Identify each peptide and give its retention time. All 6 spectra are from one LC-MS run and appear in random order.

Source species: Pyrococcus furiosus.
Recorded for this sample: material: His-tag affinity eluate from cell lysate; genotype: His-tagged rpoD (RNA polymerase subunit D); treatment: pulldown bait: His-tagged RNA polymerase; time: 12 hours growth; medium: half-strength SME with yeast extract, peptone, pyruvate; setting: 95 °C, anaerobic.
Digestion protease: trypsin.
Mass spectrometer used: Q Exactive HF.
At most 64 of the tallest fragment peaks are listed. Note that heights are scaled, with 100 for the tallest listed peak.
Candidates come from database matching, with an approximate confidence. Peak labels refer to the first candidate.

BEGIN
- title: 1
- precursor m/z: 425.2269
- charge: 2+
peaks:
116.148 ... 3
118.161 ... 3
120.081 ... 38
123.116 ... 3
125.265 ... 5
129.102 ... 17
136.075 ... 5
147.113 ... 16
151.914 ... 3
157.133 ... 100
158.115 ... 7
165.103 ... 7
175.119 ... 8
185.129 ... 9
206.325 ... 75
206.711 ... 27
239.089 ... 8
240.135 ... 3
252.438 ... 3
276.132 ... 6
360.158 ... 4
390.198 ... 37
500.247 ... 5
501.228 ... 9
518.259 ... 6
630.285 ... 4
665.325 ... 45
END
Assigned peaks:
- 147.113: y1
- 390.198: y4
- 518.259: y5
- 665.325: y6
- 185.129: b2
- 129.102: y1-H2O
- 501.228: y5-NH3
- 500.247: b5-NH3
- 157.133: a2
- 276.132: internal FQ
- 120.081: immonium F
Suggested sequence: AIFQGGEK
Estimated confidence: 98%
Recorded at 18.8 min

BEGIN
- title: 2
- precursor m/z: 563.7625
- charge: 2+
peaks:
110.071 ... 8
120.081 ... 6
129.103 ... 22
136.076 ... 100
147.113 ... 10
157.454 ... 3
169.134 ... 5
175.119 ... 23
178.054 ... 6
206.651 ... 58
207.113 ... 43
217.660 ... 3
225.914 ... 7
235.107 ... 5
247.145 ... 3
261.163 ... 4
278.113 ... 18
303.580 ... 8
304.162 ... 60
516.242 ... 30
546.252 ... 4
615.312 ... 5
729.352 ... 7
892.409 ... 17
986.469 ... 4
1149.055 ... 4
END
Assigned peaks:
- 175.119: y1
- 304.162: y2
- 516.242: y4
- 615.312: y5
- 729.352: y6
- 892.409: y7
- 235.107: b2
- 207.113: a2
- 278.113: internal YN
- 136.076: immonium Y
Suggested sequence: AYYNVPDER
Estimated confidence: 99%
Recorded at 22.4 min

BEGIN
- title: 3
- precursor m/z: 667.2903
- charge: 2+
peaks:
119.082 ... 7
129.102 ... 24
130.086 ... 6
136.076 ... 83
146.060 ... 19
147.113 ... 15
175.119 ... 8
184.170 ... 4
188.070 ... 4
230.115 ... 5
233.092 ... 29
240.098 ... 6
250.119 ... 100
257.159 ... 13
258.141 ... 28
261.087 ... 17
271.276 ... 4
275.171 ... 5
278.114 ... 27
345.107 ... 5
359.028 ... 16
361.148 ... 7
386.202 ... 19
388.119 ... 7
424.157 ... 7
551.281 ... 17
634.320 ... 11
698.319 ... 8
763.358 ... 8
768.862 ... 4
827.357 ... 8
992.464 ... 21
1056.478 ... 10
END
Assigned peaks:
- 147.113: y1
- 275.171: y2
- 551.281: y4
- 698.319: y5
- 827.357: y6
- 278.114: b2
- 129.102: y1-H2O
- 130.086: y1-NH3
- 257.159: y2-H2O
- 386.202: y3-H2O
- 634.320: y5-CH4SO
- 763.358: y6-CH4SO
- 992.464: y8-CH4SO
- 261.087: b2-NH3
- 361.148: b3-H2O
- 250.119: a2
- 230.115: internal TQ
- 424.157: internal EM[Oxidation]F
- 136.076: immonium Y
Suggested sequence: NYTQEM[Oxidation]FEQK
Estimated confidence: 99%
Recorded at 19.6 min

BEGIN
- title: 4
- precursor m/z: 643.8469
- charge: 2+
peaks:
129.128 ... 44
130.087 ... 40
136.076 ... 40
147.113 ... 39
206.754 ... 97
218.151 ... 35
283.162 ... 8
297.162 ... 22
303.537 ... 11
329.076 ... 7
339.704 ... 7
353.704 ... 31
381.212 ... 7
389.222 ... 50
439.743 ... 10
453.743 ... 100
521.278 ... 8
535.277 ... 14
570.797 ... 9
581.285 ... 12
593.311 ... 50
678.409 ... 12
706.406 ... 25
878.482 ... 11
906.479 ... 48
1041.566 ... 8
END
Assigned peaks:
- 147.113: y1
- 218.151: y2
- 381.212: y3
- 581.285: y5
- 593.311: b5
- 297.162: b5 2+
- 706.406: b6
- 353.704: b6 2+
- 389.222: b7 2+
- 906.479: b8
- 453.743: b8 2+
- 535.277: b9 2+
- 570.797: b10 2+
- 130.087: y1-NH3
- 678.409: a6
- 878.482: a8
- 136.076: immonium Y
Suggested sequence: IRGEHIAEYAK
Estimated confidence: 99%
Recorded at 16.3 min

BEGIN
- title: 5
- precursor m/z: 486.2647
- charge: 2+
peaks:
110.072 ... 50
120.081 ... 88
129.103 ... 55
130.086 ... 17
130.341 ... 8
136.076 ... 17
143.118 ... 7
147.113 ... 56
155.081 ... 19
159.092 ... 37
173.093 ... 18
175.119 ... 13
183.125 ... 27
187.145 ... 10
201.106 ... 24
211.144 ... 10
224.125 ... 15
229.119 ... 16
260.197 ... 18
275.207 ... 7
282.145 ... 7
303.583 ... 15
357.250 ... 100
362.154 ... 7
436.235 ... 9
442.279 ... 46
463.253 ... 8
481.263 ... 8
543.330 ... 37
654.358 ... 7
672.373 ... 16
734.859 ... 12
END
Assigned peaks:
- 147.113: y1
- 260.197: y2
- 357.250: y3
- 543.330: y4
- 672.373: y5
- 129.103: y1-H2O
- 130.086: y1-NH3
- 654.358: y5-H2O
- 282.145: b3-H2O
- 173.093: a2
- 159.092: immonium W
Suggested sequence: EAVEWPLK
Estimated confidence: 98%
Recorded at 34.2 min

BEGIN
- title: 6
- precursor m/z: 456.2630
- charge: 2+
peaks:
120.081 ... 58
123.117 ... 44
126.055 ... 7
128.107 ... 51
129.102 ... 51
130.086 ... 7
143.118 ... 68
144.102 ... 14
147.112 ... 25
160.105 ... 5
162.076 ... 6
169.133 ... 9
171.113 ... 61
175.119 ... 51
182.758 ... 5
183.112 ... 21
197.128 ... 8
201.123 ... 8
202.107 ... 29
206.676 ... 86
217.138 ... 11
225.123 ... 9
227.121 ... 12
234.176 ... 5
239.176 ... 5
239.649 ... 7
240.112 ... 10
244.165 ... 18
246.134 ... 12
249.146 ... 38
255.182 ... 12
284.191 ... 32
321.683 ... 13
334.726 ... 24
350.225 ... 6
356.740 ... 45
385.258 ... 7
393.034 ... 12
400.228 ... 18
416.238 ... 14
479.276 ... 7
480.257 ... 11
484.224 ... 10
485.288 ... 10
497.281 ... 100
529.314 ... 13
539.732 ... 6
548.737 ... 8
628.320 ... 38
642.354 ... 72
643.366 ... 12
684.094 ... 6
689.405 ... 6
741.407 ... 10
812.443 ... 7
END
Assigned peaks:
- 175.119: y1
- 400.228: y4
- 497.281: y5
- 249.146: y5 2+
- 628.320: y6
- 741.407: y7
- 812.443: y8
- 171.113: b2
- 480.257: y5-NH3
- 143.118: a2
Suggested sequence: VAIMPPGAR
Estimated confidence: 90%
Recorded at 26.0 min